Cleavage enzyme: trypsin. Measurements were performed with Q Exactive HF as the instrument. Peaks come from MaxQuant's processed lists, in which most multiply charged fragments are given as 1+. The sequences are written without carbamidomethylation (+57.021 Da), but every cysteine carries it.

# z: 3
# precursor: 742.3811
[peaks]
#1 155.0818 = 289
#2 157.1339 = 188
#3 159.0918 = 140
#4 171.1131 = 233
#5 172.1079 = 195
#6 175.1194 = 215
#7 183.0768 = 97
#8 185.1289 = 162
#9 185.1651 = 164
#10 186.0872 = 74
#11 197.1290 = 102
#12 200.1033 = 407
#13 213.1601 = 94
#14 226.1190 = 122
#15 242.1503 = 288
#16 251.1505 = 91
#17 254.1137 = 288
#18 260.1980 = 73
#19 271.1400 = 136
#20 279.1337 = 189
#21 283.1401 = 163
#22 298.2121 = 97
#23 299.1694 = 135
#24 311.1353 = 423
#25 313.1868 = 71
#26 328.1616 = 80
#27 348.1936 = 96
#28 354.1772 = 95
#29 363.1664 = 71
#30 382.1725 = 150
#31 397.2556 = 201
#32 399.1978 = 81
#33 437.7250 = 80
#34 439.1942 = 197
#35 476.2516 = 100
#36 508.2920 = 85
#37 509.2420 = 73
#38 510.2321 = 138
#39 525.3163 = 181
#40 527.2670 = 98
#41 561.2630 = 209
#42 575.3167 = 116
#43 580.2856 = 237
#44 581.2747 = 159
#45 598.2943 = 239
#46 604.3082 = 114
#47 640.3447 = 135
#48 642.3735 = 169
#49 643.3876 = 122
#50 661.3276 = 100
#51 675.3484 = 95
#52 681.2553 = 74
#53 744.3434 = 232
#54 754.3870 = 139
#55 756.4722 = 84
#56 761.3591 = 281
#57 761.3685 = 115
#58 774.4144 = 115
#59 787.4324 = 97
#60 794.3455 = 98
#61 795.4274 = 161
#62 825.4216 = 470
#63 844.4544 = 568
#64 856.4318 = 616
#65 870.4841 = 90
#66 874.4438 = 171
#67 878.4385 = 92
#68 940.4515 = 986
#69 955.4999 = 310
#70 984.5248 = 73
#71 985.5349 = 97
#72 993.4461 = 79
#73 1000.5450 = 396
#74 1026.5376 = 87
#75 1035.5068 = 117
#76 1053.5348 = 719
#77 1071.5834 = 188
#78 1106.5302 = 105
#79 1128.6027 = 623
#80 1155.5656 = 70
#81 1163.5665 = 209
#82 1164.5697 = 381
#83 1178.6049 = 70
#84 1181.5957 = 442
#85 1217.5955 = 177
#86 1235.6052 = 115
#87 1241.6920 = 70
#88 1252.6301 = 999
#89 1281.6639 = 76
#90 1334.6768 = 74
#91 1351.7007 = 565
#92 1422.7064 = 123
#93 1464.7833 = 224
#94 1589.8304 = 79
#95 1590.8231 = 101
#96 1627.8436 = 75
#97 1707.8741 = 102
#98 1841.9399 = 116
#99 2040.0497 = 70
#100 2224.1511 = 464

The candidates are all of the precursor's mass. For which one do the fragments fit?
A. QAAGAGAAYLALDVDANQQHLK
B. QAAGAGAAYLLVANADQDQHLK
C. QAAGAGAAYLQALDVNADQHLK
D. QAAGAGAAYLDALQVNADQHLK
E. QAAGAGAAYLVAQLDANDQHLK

E. The matched b and y ions number 14 for A, 15 for B, 16 for C, 16 for D and 20 for E.

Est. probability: 0.99
Marked peaks: 1252.6301: y11 | 940.4515: y8 | 1053.5348: y9 | 856.4318: b10-H2O | 1351.7007: y12 | 825.4216: y7 | 1181.5957: y10 | 311.1353: b4-NH3 | 200.1033: b2 | 1164.5697: y10-NH3 | 955.4999: b11-H2O | 242.1503: QL internal | 254.1137: b3-NH3 | 761.3591: b9 | 598.2943: b8 | 580.2856: b8-H2O | 171.1131: VA internal | 1464.7833: y13 | 397.2556: y3 | 439.1942: b6-NH3 | 172.1079: a2 | 525.3163: y4 | 874.4438: b10 | 185.1651: LV-CO internal | 581.2747: b8-NH3 | 382.1725: b5-NH3 | 754.3870: y6 | 510.2321: b7-NH3 | 271.1400: b3 | 640.3447: y5 | 299.1694: VAQ internal | 1235.6052: y11-NH3 | 183.0768: b2-NH3 | 348.1936: AYL internal | 213.1601: LV internal | 251.1505: HL internal | 1026.5376: b12-H2O | 508.2920: y4-NH3 | 399.1978: b5 | 328.1616: b4 | 1627.8436: y14 | 186.0872: AN internal | 1334.6768: y12-NH3 | 260.1980: y2 | 509.2420: b7-H2O | 313.1868: AQL internal | 363.1664: GAAY internal